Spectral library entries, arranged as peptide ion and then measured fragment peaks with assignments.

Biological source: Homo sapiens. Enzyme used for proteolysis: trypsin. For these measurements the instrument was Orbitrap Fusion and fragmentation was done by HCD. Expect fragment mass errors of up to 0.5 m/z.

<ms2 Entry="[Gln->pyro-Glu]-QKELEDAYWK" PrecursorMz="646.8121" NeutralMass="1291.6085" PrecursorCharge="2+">
<mz>129.15 130.10 136.13 147.18 159.15 175.05 222.10 240.19 241.23 246.20 316.21 323.18 333.27 334.23 351.23 369.22 370.18 397.22 446.34 454.31 476.44 482.29 496.32 555.76 557.59 560.27 561.31 562.25 567.36 568.41 592.07 593.35 611.46 629.46 638.10 641.31 642.31 660.39 661.31 682.38 683.34 708.47 726.22 738.46 793.58 809.33 811.43 812.40 823.55 824.53 825.48 831.95 837.45 924.52 925.50 933.55 951.46 960.48 986.53 1035.48 1053.54 1054.57 1100.51 1101.54</mz>
<relInt>100 47 91 50 59 14 23 73 14 15 19 16 78 13 56 66 21 18 35 21 16 40 31 15 17 32 59 17 38 17 20 18 20 26 51 29 26 50 24 60 16 15 24 18 15 15 78 34 40 14 17 16 15 53 31 14 15 17 14 16 47 22 16 14</relInt>
<ion>"y1-H2O+" "" "immonium Y" "y1+" "immonium W" "" "b2-H2O+" "b2+" "" "" "y2-NH3+" "" "y2+" "" "b3-H2O+" "b3+" "b3+ isotope" "" "" "a4+" "" "b4+" "y3+" "" "" "" "" "" "y4+" "y4+ isotope" "" "b5-H2O+" "b5+" "" "precursor-H2O++" "" "" "" "" "y5+" "y5+ isotope" "b6-H2O+" "" "" "" "" "y6+" "y6+ isotope" "" "" "" "" "" "y7+" "y7+ isotope" "" "" "b8+" "" "" "y8+" "y8+ isotope" "" ""</ion>
</ms2>
Estimated probability: 0.99